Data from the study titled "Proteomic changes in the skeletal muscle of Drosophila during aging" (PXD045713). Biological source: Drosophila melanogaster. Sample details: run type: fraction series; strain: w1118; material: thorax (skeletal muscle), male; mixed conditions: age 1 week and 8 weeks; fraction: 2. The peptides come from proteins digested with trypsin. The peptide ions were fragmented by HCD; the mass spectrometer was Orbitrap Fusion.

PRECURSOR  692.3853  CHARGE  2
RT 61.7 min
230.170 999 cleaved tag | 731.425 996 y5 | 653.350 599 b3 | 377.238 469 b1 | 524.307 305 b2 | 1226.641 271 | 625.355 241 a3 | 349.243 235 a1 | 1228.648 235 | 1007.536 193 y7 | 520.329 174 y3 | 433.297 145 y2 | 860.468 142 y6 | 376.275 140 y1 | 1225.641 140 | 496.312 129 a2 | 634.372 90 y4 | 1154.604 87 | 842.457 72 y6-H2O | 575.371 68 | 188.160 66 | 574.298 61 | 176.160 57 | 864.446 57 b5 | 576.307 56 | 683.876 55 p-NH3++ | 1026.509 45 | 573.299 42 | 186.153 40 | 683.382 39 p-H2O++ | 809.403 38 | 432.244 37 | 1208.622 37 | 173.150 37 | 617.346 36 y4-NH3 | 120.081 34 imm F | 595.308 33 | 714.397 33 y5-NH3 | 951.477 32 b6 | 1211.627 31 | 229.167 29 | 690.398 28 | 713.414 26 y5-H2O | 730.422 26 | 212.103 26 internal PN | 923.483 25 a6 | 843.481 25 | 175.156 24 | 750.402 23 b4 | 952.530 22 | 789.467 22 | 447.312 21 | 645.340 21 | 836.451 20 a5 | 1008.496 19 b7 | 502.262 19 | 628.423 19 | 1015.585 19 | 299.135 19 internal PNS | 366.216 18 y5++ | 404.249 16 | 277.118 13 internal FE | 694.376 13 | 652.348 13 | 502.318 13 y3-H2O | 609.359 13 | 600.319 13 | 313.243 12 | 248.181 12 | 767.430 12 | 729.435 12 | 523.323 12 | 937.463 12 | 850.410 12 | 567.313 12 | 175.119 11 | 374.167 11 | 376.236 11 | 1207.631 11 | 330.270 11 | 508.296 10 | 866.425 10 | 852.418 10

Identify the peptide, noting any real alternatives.
[TMT6plex]-FFEPNSGK[TMT6plex]
Conf.: near certain, 99%